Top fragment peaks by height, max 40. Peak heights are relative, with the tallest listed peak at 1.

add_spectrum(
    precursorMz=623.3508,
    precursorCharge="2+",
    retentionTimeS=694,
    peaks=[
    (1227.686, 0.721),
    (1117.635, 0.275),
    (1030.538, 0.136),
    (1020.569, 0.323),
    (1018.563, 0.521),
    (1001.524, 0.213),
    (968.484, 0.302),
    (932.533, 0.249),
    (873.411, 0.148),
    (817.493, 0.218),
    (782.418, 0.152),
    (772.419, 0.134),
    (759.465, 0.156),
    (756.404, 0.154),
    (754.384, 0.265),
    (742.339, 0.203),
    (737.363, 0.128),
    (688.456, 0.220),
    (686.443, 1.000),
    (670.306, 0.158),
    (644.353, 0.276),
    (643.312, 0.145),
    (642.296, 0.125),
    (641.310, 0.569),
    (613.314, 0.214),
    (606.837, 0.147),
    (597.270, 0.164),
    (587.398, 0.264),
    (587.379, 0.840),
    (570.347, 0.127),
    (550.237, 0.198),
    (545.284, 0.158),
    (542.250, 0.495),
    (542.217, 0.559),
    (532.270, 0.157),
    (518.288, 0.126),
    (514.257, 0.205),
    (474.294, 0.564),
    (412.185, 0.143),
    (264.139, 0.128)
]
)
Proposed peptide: QVSNMVIVDIK, 99%
Modifications: none
Calculated mass: 1244.6799 Da
Precursor error: +5.8 ppm
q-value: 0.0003
Neutral mass: 1244.687 Da
Stretches of unproven order: S3-N4, V8-K11
Ions assigned:
| m/z | ion |
|---|---|
| 412.19 | b4-NH3 |
| 474.29 | y4 |
| 570.35 | y5-NH3 |
| 587.38 | y5 |
| 641.31 | b6-H2O |
| 642.30 | b6-NH3 |
| 686.44 | y6 |
| 817.49 | y7 |
| 968.48 | b9-H2O |
| 1018.56 | y9 |
| 1117.64 | y10 |

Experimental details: The peptides result from digestion with trypsin.